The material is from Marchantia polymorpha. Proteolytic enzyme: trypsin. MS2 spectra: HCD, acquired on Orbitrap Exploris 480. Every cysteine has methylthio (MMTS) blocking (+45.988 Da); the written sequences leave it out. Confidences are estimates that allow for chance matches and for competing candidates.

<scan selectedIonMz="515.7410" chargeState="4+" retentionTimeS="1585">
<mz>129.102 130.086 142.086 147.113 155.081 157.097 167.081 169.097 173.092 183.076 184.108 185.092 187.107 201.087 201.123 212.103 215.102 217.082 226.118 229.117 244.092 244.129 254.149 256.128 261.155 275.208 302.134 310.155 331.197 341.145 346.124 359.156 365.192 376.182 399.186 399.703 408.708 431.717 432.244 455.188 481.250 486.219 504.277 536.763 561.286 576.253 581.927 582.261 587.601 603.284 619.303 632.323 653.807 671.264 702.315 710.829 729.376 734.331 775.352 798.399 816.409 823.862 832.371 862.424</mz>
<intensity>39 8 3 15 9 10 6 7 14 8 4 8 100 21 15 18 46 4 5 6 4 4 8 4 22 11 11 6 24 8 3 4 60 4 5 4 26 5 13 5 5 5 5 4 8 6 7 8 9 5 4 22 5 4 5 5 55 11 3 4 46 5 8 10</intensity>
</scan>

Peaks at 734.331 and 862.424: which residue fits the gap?
Measured gap 128.093 versus residue mass 128.095: a match to lysine (K).

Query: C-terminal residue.
Lysine, K.

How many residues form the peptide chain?
18 amino acid residues.

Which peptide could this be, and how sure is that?
EAVPNENTDEVKDDKDNK - secure

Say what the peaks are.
{"y1-H2O": 129.102, "y1-NH3": 130.086, "y1": 147.113, "a2": 173.092, "b2-H2O": 183.076, "b2": 201.087, "y2-NH3": 244.129, "y2": 261.155, "y5++": 310.155, "internal-PNE": 341.145, "internal-TDE": 346.124, "y3-NH3": 359.156, "y3": 376.182, "y7++": 431.717, "internal-PNEN": 455.188, "y8++": 481.250, "y4": 504.277, "y9-H2O++": 536.763, "y15+++": 587.601, "y10++": 603.284, "y5": 619.303, "y11++": 653.807, "internal-PNENTD": 671.264, "y12-NH3++": 702.315, "y12++": 710.829, "y6": 734.331, "y13++": 775.352, "y14-NH3++": 823.862, "y14++": 832.371, "y7": 862.424}
Apparently also in the isolation window: DVSPAETPSK (2+), giving b2 215.102, b3 302.134, y3 331.197, b4 399.186, y4 432.244, y5 561.286, y6 632.323, y7 729.376, y8 816.409